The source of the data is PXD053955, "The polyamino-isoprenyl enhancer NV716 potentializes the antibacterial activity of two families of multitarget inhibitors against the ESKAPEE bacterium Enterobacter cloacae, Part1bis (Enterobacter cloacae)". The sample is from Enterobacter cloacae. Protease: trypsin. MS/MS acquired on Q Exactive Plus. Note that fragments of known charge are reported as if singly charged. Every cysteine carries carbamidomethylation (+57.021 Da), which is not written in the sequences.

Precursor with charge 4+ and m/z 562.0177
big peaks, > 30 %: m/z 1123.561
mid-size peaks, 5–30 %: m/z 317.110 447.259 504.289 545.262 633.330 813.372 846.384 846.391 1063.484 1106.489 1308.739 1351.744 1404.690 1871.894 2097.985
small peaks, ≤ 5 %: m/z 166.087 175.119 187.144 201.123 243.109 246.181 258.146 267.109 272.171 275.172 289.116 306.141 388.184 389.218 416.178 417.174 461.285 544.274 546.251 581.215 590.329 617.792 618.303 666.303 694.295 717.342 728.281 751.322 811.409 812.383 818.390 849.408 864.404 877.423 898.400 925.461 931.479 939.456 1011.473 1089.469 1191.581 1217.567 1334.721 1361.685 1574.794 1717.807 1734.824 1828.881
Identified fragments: 1106.489 -> y9, 2097.985 -> y18, 504.289 -> y4, 1871.894 -> y16, 1404.690 -> y12, 633.330 -> y5, 175.119 -> y1, 1089.469 -> y9-17, 1734.824 -> y15, 1574.794 -> y14, 617.792 -> y10(2+), 1717.807 -> y15-17, 728.281 -> b6, 1011.473 -> b9, 694.295 -> internal PEHCGI, 849.408 -> y7, 581.215 -> internal PEHCG, 1217.567 -> y10-17
Possible identities:
* FPEHCGIGIKPCSEEGTK(carb)R | good, 85%
* something else | speculative, 15%
Mods: carbamylation on K18; Calculated monoisotopic mass: 2244.0416 Da; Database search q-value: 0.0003; Order not fixed by the main ion series: P2-E3, G8-I9, P11-C12, S13-E14, G16-K18